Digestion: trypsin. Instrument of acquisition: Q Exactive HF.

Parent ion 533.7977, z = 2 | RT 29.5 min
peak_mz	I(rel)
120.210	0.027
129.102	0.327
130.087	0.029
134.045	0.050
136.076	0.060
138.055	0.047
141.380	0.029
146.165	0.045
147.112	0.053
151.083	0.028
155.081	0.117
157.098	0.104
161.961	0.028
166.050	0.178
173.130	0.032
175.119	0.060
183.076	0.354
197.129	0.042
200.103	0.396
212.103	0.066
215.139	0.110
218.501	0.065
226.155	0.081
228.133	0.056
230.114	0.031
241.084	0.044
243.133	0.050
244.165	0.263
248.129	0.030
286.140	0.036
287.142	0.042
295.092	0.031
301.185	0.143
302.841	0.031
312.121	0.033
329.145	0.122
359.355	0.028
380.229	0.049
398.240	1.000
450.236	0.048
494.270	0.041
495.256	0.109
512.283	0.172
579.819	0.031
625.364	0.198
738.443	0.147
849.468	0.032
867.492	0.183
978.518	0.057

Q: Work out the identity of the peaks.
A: y1 (147.112) | y2 (244.165) | y3 (301.185) | y4 (398.240) | y5 (512.283) | y6 (625.364) | y7 (738.443) | y8 (867.492) | b2 (200.103) | b3 (329.145) | y1-H2O (129.102) | y1-NH3 (130.087) | y2-H2O (226.155) | y4-H2O (380.229) | y5-NH3 (495.256) | y5-NH3++ (248.129) | y8-H2O (849.468) | y9-NH3 (978.518) | b2-NH3 (183.076) | b3-NH3 (312.121) | int(PG) (155.081) | int(NP) (212.103) | int(EI-CO) (215.139) | int(IN) (228.133) | int(EI) (243.133)

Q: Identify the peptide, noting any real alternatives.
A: AQEIINPGPK (confidence 99%)

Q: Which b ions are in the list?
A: b2 and b3.